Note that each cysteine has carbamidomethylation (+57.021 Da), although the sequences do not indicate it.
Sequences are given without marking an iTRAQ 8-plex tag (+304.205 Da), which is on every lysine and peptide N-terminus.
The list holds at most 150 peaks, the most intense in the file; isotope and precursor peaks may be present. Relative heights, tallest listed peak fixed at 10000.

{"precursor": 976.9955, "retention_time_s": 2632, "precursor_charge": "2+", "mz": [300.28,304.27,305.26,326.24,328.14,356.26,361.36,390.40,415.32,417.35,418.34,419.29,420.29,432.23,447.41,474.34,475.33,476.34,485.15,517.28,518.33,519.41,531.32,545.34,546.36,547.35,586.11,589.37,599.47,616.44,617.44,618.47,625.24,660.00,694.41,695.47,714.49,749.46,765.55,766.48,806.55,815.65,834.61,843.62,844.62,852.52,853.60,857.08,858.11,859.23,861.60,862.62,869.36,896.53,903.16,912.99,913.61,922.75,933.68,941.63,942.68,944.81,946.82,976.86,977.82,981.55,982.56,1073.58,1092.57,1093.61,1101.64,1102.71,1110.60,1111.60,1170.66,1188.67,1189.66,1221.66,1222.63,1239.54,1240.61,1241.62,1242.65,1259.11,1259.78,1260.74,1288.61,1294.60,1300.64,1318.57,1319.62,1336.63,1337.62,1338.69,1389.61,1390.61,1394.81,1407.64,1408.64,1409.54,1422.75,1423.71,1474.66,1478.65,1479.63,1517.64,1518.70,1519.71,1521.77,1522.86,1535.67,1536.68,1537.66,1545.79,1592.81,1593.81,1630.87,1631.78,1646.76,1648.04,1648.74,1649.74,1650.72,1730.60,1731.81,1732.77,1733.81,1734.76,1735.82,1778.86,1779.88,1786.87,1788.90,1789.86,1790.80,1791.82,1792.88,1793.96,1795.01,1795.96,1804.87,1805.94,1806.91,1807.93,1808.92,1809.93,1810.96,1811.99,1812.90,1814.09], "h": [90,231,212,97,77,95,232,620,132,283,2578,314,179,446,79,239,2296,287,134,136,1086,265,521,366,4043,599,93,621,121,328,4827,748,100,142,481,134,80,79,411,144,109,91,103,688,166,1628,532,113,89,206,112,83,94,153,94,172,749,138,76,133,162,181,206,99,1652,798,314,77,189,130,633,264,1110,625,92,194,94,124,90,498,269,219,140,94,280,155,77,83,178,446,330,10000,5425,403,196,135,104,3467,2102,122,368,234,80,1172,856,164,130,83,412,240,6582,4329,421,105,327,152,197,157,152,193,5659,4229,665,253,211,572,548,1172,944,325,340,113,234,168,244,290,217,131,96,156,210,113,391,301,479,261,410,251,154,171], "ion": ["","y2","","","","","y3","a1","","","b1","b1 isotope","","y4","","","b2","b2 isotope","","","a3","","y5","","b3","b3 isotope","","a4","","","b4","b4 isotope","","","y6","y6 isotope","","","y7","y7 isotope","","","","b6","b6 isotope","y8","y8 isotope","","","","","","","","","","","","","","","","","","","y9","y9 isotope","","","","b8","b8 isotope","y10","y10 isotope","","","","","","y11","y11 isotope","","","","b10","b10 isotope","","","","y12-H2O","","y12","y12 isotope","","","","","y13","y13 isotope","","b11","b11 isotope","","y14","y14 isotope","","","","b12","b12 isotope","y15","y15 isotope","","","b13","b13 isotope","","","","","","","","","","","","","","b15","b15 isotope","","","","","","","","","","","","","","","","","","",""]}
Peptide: LGAAPEEESAYVAGER - 99%
Mods: only the fixed ones | Elemental formula: C77[13C]7H133N22[15N]O30 | Monoisotopic mass: 1951.9794 Da | Matched intensity: 67% | Bonds covered: 15 of 15 | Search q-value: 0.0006 | Observed mass: 1951.976 Da

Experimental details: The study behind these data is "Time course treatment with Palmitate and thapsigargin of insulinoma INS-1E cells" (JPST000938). Organism(s): Rattus rattus. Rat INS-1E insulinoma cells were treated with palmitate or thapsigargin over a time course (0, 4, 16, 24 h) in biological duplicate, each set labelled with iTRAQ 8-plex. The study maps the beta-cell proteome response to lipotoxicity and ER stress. For digestion, trypsin was used. Fragmentation: CID; instrument: LTQ Orbitrap Velos. Fragment m/z values are accurate only to about 0.5.